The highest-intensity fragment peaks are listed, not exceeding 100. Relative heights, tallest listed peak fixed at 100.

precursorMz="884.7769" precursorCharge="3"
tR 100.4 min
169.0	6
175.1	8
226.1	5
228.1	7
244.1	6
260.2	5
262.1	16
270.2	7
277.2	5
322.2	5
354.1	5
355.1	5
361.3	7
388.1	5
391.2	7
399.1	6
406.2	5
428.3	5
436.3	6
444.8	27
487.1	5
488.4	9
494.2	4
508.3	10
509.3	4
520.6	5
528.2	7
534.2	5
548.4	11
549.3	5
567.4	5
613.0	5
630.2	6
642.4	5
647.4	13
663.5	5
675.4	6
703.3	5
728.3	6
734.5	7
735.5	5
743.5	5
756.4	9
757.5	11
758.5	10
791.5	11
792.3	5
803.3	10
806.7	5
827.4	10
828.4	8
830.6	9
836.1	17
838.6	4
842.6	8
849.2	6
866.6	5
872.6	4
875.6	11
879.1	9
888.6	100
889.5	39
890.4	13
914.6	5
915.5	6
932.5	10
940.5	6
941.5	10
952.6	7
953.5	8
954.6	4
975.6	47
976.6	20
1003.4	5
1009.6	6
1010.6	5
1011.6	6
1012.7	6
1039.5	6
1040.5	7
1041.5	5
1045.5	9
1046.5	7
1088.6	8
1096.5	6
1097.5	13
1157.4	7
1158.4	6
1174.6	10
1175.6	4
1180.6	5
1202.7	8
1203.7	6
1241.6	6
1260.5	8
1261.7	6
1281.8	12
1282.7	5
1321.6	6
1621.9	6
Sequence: GPN(+0.98)EYIQEIEFENLSPGSVIIFR
Est. probability: 0.95
Competing matches: none found
Chemical formula: C121H182N28O39
Monoisotopic mass: 2651.3119 Da
Backbone bonds with an ion: 18 of 22
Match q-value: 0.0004
Stretches of unproven order: G1-N3, Y5-I6
Assignments: y1 (175.1) | y2 (322.2) | y4 (548.4) | y5 (647.4) | y6 (734.5) | y7 (791.5) | y8 (888.6) | y8^2 (444.8) | y9 (975.6) | y9^2 (488.4) | y10 (1088.6) | y11 (1202.7) | b3 (270.2) | b4 (399.1) | b6 (675.4) | b7 (803.3) | b8 (932.5) | b9 (1045.5) | b10 (1174.6) | b11 (1321.6) | b14-H2O^2 (830.6) | a5 (534.2) | precursor-H2O^3 (879.1) | y4+i (549.3) | y7+i (792.3) | y8+i (889.5) | y9+i (976.6) | b9+i (1046.5) | b10+i (1175.6) | y11+i (1203.7)

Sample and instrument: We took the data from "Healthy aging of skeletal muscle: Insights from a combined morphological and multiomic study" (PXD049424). The sample derives from Homo sapiens. Conditions of this sample: material: skeletal muscle biopsy; clinical group: healthy (no neuromuscular disorder); extract: whole tissue protein lysate, tryptic digest. The digestion used trypsin. The instrument in this experiment was Orbitrap Fusion Lumos; ions were fragmented by HCD. Fragment m/z values are accurate only to about 0.5.